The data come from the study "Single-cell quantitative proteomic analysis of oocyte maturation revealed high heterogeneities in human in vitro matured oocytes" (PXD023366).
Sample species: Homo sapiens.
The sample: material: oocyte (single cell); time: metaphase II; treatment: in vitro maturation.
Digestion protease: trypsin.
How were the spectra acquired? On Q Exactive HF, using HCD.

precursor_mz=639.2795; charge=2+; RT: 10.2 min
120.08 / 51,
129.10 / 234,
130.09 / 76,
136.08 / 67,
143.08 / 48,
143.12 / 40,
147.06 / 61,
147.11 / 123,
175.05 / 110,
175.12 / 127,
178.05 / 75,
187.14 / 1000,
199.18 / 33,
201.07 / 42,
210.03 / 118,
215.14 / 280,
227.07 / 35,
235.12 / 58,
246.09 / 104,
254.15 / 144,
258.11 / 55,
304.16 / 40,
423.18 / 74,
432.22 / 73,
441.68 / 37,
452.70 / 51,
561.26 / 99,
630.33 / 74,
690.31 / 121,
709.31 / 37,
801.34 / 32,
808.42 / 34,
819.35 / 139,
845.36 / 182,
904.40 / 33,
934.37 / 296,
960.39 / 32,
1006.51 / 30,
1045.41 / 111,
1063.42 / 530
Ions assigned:
  175.12 y1
  187.14 a2
  215.14 b2
  258.11 internal EQ
  304.16 y2
  432.22 y3
  561.26 y4
  690.31 y5
  801.34 y6-H2O
  819.35 y6
  934.37 y7
  1045.41 y8-H2O
  1063.42 y8
Possible identities:
1. TLEDEEEQER (near certain, 99%)
Mods: none; Calculated mass: 1276.5419 Da; Intensity explained: 59%; Backbone bonds with an ion: 8 of 9; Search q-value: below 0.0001; From protein: Ladinin-1 (LAD1, O00515); Taxon: Homo sapiens; Observed mass: 1276.544 Da; Order taken from the database: T1-L2